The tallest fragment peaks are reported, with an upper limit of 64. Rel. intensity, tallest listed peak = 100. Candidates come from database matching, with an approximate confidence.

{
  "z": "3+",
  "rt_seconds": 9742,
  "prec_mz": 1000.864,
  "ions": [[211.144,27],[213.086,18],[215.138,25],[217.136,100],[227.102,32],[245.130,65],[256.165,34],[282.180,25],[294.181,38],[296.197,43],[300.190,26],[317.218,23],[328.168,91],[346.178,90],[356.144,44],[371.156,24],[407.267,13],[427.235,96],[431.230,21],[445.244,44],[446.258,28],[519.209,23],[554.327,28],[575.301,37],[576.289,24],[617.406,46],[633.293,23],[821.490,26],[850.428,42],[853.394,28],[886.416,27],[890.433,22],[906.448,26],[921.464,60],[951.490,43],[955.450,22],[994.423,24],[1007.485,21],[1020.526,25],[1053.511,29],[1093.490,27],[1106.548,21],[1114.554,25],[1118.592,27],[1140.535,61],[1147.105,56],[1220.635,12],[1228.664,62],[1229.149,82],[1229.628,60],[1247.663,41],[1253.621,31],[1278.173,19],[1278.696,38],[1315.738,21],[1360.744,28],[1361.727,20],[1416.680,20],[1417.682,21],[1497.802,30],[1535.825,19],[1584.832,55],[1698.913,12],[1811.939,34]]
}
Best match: MITVVYGPDLVNISHLNLVAFQEEVAK via the M+1 peak
Confidence: 0.85
Could also be: none found
Modifications: none
Chemical formula: C137H219N33O40S
Matched intensity: 49%
Source protein: 1-phosphatidylinositol 4,5-bisphosphate phosphodiesterase beta-1 (Plcb1, Q9Z1B3)
Location: 102-128
Protein's organism: Mus musculus
Order taken from the database: M1-I2, V5-Y6, P8-V11, N12-I13, N17-L18, F21-Q22, V25-K27
Explained peaks: 317.218 y3 +VAK | 446.258 y4 +E | 575.301 y5 +E | 850.428 y7 +FQ | 921.464 y8 +A | 1020.526 y9 +V | 1247.663 y11 +NL | 1360.744 y12 +L | 1497.802 y13 +H | 1584.832 y14 +S | 1811.939 y16 +NI | 1118.592 y20(2+) | 1147.105 y21(2+) +G | 1278.173 y23(2+) +VY | 245.130 b2 +MI | 346.178 b3 +T | 445.244 b4 +V | 300.190 y3-NH3 | 1229.628 y11-H2O | 328.168 b3-H2O | 427.235 b4-H2O | 217.136 a2 | 213.086 PD internal | 215.138 IT internal

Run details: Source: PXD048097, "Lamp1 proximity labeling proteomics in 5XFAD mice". Taxon: Mus musculus. Sample conditions: treatment: proximity labeling with Lamp1 bait. The proteins underwent trypsin digestion. Fragmentation by HCD; spectra measured on Q Exactive.